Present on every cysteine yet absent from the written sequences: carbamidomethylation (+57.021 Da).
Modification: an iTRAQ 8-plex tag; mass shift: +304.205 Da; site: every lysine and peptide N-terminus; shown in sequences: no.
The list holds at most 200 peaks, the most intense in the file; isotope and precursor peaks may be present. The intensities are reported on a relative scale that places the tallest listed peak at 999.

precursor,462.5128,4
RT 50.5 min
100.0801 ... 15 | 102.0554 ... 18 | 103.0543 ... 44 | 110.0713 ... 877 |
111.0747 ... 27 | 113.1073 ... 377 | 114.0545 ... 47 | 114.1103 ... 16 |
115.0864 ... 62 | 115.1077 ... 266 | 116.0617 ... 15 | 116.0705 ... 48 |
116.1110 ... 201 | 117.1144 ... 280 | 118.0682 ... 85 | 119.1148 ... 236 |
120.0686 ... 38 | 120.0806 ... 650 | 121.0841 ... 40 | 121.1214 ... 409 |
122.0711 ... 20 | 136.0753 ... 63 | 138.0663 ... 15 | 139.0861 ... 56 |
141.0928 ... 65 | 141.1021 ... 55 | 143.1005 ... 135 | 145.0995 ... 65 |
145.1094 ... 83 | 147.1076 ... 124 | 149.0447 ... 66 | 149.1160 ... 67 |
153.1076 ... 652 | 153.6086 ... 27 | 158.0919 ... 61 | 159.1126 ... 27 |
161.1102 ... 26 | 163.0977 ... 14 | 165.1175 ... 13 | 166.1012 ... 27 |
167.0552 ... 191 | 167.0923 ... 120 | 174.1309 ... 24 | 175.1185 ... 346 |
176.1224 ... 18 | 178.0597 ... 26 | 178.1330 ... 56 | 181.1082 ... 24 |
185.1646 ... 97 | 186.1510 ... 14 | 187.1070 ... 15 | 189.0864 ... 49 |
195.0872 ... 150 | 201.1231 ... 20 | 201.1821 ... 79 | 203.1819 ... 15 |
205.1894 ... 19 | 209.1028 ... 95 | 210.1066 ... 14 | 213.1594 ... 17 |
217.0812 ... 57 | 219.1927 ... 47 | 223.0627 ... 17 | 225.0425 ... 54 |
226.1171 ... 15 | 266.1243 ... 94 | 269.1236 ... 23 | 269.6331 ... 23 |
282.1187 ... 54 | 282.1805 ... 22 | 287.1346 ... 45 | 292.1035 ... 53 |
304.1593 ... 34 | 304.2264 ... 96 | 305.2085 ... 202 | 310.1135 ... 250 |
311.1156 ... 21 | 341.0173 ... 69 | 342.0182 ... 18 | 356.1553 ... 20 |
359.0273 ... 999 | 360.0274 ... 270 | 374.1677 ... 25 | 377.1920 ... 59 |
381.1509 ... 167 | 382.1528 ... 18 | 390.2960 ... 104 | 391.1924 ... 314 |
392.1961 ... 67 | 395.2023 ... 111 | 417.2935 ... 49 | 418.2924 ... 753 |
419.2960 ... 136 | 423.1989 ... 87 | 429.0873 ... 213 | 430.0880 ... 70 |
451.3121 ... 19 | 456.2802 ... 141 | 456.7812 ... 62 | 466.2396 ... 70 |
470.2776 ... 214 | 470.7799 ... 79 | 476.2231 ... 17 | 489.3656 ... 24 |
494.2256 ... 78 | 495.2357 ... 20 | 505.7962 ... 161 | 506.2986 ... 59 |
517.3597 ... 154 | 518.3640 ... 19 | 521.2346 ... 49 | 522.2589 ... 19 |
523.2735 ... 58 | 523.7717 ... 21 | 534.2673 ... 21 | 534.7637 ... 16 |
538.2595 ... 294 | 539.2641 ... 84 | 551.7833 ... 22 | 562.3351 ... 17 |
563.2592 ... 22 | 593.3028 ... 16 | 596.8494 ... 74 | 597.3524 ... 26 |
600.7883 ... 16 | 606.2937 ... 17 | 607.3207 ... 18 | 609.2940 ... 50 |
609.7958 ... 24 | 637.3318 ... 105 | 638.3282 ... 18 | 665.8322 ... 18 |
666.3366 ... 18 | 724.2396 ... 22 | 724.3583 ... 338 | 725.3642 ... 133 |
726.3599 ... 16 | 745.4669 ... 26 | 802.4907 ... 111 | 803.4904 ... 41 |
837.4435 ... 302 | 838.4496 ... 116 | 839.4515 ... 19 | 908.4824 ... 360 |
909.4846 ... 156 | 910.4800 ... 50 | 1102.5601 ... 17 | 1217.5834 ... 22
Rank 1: LVIDGHAISVFSER 99%
Mods: only the fixed ones
Monoisotopic mass: 1846.0256 Da
Matched intensity: 62%
Bond coverage: 13 of 13
Measured neutral mass: 1846.022 Da
Peak labels: 110.0713 imm(H); 418.2924 b1; 121.1214 reporter; 113.1073 reporter; 908.4824 y8; 175.1185 y1; 724.3583 y6; 391.1924 y3; 837.4435 y7; 538.2595 y4; 117.1144 reporter; 115.1077 reporter; 310.1135 internal DGH; 119.1148 reporter; 470.2776 b6^2; 305.2085 whole tag; 116.1110 reporter; 381.1509 internal DGHA; 505.7962 b7^2; 909.4846 y8 M+1; 517.3597 b2; 195.0872 internal GH; 419.2960 b1 M+1; 725.3642 y6 M+1; 167.0923 internal GH-28; 838.4496 y7 M+1; 802.4907 b5; 637.3318 y5; 390.2960 a1; 185.1646 internal VI-28; 209.1028 internal HA; 266.1243 internal GHA; 423.1989 internal IDGH; 539.2641 y4 M+1; 470.7799 b6^2 M+1; 596.8494 b9-18^2; 392.1961 y3 M+1; 158.0919 y1-17; 506.2986 b7^2 M+1; 523.2735 y9^2; 217.0812 internal SE; 609.2940 y11^2; 910.4800 y8 M+2; 189.0864 internal SE-28; 521.2346 y4-17; 287.1346 y2-17; 803.4904 b5 M+1; 304.1593 y2; 159.1126 internal SV-28; 111.0747 imm(H) M+1; 745.4669 b4; 597.3524 b9-18^2 M+1; 374.1677 y3-17; 489.3656 a2; 609.7958 y11^2 M+1; 181.1082 internal HA-28; 269.6331 y4^2; 1217.5834 y11; 551.7833 y10^2; 311.1156 internal DGH M+1; 523.7717 y9^2 M+1; 201.1231 internal IS; 518.3640 b2 M+1; 839.4515 y7 M+2; 176.1224 y1 M+1; 666.3366 y12^2 M+1; 102.0554 imm(E); 665.8322 y12^2; 382.1528 internal DGHA M+1; 1102.5601 y10; 562.3351 b8^2; 213.1594 internal VI; 114.1103 reporter; 600.7883 y11-17^2; 187.1070 internal SV; 210.1066 internal HA M+1

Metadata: The sample was digested using trypsin. Mass spectrometer used: Q Exactive.